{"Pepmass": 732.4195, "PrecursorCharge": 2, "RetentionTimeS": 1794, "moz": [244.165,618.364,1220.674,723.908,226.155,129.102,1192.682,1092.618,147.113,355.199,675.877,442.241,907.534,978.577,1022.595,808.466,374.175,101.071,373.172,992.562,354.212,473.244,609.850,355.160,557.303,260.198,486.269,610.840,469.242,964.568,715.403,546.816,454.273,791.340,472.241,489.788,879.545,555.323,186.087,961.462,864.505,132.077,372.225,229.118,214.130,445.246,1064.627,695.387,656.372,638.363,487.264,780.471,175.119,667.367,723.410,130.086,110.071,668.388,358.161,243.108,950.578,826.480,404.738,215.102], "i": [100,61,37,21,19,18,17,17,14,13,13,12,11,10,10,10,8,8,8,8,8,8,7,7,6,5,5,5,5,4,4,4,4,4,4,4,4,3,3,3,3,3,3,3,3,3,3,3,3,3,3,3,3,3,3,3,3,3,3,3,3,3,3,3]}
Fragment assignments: 244.165 = y2, 618.364 = y12++, 1220.674 = b12, 723.908 = prec-NH3++, 226.155 = y2-H2O, 129.102 = y1-H2O, 1192.682 = a12, 1092.618 = b11, 147.113 = y1, 355.199 = y3-NH3, 675.877 = y13++, 442.241 = b4, 907.534 = b9, 978.577 = b10, 1022.595 = y10, 808.466 = b8, 101.071 = imm. Q, 354.212 = y3-H2O, 609.850 = y12-NH3++, 557.303 = y5, 486.269 = y4, 610.840 = b12++, 469.242 = y4-NH3, 546.816 = b11++, 454.273 = b9++, 489.788 = b10++, 879.545 = a9, 186.087 = int. AN, 372.225 = y3, 229.118 = b2, 214.130 = int. GR, 1064.627 = a11, 695.387 = b7, 656.372 = y6, 638.363 = b6, 780.471 = a8, 667.367 = y13-NH3++, 723.410 = prec-H2O++, 130.086 = y1-NH3, 243.108 = int. NQ, 950.578 = a10, 826.480 = y8, 404.738 = b8++
Ranking: {"IDGRPVGIVANQPK": "99%"}
Modifications: none
Monoisotopic mass: 1462.8256 Da
Precursor mass error: -0.8 ppm
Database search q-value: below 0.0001
Protein's organism: Myxococcus xanthus
Precursor neutral mass: 1462.824 Da

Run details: Sample origin: Myxococcus xanthus DK 1622. Sample conditions: strain: DK1622 derivative. The digest was prepared with trypsin. Data acquired on Q Exactive.